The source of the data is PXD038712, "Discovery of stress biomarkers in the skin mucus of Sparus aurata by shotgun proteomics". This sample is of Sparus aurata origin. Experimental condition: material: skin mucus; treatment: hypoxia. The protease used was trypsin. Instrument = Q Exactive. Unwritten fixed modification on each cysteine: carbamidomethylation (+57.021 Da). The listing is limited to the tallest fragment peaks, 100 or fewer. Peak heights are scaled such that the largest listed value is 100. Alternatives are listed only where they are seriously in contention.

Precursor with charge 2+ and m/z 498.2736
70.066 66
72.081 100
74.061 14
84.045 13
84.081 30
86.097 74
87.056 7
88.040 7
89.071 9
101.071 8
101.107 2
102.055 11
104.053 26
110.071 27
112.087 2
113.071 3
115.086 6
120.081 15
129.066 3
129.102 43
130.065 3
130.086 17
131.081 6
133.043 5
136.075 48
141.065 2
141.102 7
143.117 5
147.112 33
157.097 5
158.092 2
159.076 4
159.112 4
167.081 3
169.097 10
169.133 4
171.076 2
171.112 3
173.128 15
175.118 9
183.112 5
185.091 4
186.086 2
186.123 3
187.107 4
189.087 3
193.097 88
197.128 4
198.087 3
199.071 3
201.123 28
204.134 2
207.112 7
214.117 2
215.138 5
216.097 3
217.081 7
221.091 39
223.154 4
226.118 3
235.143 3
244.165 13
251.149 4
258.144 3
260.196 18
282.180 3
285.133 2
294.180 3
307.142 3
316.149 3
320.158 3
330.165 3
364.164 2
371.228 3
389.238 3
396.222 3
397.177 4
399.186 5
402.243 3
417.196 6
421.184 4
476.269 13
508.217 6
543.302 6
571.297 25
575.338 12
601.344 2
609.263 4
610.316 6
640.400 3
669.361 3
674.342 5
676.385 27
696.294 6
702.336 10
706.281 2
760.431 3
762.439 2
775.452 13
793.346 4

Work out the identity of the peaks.
147.112,y1
260.196,y2
389.238,y3
476.269,y4
575.338,y5
676.385,y6
775.452,y7
221.091,b2
320.158,b3
129.102,y1-18
130.086,y1-17
371.228,y3-18
193.097,a2
159.112,internal-VS-28
169.097,internal-VS-18
173.128,internal-VT-28
183.112,internal-VT-18
187.107,internal-VS
189.087,internal-SE-28
199.071,internal-SE-18
201.123,internal-VT
217.081,internal-SE
316.149,internal-VSE
330.165,internal-SEI
417.196,internal-TVSE
72.081,imm V
74.061,imm T
84.045,imm E-18
84.081,imm K-17
86.097,imm L/I
101.107,imm K
102.055,imm E
136.075,imm Y

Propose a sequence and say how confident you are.
1) GYVTVSEIK (0.99)

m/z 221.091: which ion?
The peak at m/z 221.091 is assigned to b2, which represents the first 2 residues (GY), charge 1+.

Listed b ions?
b2 and b3.